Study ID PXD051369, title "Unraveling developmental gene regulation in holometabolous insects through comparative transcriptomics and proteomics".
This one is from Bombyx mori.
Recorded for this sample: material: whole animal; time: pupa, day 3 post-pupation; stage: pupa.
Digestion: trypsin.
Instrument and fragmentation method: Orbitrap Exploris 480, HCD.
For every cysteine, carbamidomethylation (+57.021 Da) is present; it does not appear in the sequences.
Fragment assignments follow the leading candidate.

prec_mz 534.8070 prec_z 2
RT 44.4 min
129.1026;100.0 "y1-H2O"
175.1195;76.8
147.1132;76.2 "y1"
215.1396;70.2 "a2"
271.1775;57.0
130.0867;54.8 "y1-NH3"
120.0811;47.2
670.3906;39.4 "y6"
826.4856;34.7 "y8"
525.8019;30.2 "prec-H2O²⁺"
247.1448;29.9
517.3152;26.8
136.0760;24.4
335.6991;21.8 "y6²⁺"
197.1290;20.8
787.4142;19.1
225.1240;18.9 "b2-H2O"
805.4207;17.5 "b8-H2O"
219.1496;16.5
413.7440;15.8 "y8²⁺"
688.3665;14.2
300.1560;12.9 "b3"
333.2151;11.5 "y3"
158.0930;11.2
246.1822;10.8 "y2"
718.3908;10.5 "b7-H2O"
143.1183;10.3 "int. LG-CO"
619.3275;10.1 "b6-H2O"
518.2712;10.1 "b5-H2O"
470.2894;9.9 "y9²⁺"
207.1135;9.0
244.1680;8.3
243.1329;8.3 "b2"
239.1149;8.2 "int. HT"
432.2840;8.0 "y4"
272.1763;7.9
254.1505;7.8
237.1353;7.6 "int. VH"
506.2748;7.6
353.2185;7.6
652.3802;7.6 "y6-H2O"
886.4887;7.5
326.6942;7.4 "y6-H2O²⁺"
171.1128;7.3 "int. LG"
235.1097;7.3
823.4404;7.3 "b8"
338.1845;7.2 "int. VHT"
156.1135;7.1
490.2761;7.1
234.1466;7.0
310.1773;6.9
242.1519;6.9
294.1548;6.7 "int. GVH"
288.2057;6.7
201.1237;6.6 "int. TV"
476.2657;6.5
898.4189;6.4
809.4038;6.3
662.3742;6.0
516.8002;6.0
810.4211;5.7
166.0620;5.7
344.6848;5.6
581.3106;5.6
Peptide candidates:
1. ELGVHTVSVK | 0.99
Mods: none; Theoretical neutral mass: 1067.5975 Da; Matched intensity: 56%